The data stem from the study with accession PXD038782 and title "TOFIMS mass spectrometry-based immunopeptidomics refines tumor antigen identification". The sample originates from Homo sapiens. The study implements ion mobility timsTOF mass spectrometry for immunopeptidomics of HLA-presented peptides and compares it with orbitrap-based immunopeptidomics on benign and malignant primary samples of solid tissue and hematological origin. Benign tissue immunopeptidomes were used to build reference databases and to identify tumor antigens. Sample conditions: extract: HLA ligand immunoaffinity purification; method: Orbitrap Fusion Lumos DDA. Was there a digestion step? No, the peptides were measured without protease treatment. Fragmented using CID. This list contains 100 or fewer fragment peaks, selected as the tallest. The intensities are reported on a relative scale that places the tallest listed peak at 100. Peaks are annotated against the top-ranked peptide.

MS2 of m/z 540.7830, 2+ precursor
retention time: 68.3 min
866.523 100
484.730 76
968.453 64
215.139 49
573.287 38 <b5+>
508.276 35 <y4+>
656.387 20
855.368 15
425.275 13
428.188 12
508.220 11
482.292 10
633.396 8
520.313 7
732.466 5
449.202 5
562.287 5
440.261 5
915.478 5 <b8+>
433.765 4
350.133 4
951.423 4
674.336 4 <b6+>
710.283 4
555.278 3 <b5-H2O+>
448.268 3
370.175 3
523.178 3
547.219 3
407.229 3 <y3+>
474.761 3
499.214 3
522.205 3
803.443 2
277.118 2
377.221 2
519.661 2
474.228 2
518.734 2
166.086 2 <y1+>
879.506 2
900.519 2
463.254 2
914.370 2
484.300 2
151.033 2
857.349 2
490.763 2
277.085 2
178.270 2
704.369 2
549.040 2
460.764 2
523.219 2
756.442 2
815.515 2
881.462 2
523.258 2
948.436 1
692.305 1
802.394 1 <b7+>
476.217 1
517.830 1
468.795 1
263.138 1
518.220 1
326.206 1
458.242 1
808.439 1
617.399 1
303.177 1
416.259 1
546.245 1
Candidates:
  TTQEITQLF | highly likely
Mods: none; Chemical formula: C48H77N11O17; Calculated monoisotopic mass: 1079.5499 Da; Bond coverage: 4 of 8; Observed mass: 1079.551 Da; Order not shown by the fragments: T1-I5